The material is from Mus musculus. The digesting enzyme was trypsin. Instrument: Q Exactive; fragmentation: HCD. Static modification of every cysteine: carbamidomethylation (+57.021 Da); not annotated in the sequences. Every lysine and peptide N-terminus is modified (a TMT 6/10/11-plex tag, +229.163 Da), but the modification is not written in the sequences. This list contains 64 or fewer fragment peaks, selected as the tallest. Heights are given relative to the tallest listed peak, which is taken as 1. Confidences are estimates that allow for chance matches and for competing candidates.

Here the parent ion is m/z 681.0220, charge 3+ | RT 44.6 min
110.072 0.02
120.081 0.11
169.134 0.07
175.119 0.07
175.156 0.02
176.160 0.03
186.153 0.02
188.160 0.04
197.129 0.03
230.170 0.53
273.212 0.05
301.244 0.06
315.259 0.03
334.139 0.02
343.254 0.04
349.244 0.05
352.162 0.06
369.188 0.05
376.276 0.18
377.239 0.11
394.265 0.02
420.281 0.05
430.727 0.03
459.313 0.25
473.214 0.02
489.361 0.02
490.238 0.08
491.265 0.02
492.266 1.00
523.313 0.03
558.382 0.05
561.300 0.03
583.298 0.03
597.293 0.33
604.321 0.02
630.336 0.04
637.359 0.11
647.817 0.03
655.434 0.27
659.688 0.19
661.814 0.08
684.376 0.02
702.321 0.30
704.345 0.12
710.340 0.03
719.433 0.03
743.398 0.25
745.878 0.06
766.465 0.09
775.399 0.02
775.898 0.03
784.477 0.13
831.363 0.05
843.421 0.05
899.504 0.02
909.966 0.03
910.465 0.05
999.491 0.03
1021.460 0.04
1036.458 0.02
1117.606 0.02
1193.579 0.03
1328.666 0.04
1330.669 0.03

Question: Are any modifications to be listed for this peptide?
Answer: Yes. The peptide carries the following: oxidation on M12.

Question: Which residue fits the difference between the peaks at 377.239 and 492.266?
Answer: That is a gap of 115.027, so it matches aspartate (D) (residue mass 115.027).

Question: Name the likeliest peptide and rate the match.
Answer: FDPDRFADEPVM(ox)K (prob. 0.99)

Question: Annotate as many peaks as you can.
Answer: 376.276 y1; 523.313 y2; 719.433 y4; 775.399 y11++; 377.239 b1; 492.266 b2; 704.345 b4; 430.727 b5++; 1193.579 b8; 597.293 b8++; 661.814 b9++; 710.340 b10++; 459.313 y2-CH4SO; 558.382 y3-CH4SO; 655.434 y4-CH4SO; 784.477 y5-CH4SO; 899.504 y6-CH4SO; 1117.606 y8-CH4SO; 743.398 y11-CH4SO++; 843.421 b5-NH3; 349.244 a1; 659.688 parent-CH4SO+++; 334.139 internal FAD; 369.188 internal PDR; 490.238 internal DRFA; 702.321 internal PDRFAD; 120.081 F immonium; 230.170 cleaved tag; 775.898 y11++ isotope

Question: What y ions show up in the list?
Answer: y1, y2, y4 and y11.

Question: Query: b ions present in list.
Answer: b1, b2, b4, b5, b8, b9 and b10.

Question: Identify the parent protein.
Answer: Cytochrome P450 20A1 (Cyp20a1, Q8BKE6), residues 384 to 396.